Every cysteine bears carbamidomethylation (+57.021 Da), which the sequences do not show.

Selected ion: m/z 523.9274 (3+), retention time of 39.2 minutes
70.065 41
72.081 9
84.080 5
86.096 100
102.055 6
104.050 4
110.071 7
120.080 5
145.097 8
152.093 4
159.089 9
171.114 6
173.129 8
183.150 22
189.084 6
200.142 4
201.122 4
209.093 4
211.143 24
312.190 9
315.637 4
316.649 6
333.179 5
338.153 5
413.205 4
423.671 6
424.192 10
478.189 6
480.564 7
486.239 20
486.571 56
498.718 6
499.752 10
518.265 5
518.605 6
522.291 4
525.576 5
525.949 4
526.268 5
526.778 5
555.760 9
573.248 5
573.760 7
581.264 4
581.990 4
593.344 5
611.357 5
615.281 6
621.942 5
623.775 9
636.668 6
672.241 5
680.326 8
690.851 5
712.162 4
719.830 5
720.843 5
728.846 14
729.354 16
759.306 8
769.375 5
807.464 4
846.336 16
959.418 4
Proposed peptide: LPLTWLSEGCHEK - almost certain
Modifications: only the fixed ones | Error: -3.4 ppm | Intensity explained: 54% | Bond coverage: 8 of 12 | Organism: Pseudomonas taiwanensis | Observed mass: 1568.760 Da | Order taken from the database: T4-W5, C10-K13
Assignments: 70.065 P immonium | 84.080 K-NH3 immonium | 86.096 L/I immonium | 102.055 E immonium | 110.071 H immonium | 159.089 W immonium | 173.129 internal-LS-CO | 183.150 a2+ | 201.122 internal-LS | 211.143 b2+ | 312.190 internal-PLT | 315.637 y5++ | 423.671 y7++ | 573.248 y4+ | 593.344 b5-H2O+ | 611.357 b5+ | 623.775 y10++ | 680.326 y11++ | 719.830 y12-H2O++ | 728.846 y12++ | 729.354 y12++ isotope | 759.306 y6+ | 846.336 y7+ | 959.418 y8+

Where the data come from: Sample origin: Pseudomonas taiwanensis. Cells sampled at OD600 0.5, 2.5 and after glucose depletion; proteins extracted from biomass and prepared for shotgun proteomics by a published protocol; LC-MS on an Agilent 6550 iFunnel Q-TOF. Conditions of this sample: strain: VLB120; material: cells. Digest: trypsin. Instrument for these spectra: 6550 iFunnel Q-TOF LC/MS.